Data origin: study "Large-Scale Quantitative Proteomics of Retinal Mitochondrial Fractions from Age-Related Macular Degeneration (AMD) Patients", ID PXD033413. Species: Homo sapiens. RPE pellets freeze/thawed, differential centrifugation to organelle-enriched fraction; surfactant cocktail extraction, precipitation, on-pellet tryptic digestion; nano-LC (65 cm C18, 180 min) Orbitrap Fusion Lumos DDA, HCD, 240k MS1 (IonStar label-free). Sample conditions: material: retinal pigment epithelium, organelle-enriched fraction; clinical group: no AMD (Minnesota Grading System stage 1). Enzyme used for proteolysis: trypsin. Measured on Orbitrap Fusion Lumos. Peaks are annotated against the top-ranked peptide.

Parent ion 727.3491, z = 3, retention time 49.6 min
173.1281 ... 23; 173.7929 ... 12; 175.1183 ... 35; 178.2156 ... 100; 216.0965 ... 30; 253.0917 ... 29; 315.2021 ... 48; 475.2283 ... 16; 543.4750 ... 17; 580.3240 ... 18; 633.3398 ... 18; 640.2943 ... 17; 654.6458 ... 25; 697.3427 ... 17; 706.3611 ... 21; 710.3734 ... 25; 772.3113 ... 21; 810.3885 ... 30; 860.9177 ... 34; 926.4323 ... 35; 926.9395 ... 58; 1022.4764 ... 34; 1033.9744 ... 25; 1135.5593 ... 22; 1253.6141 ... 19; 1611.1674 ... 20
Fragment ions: y3 +PAK (315.2021) | y4 +C[Carbamidomethyl] (475.2283) | y6 +C[Carbamidomethyl]H (772.3113) | y8 +HL (1022.4764) | y9 +L (1135.5593) | y13++ (810.3885) | y14++ +T (860.9177) | y15++ +M (926.4323) | y17++ +SQ (1033.9744) | a2 (173.1281) | y15++ M+1 (926.9395)
Assignment: ISQMTNLQELHLC[Carbamidomethyl]HC[Carbamidomethyl]PAK
P(correct): 99%
Other contenders: none found
Modified residues: carbamidomethylation on C13 and carbamidomethylation on C15
Elemental formula: C91H150N28O28S3
Theoretical neutral mass: 2179.0336 Da
Precursor error: -3.7 ppm
Explained intensity: 46%
Bonds covered: 9 of 17
From protein: Volume-regulated anion channel subunit LRRC8D (LRRC8D, Q7L1W4)
Species: Homo sapiens
Precursor neutral mass: 2179.025 Da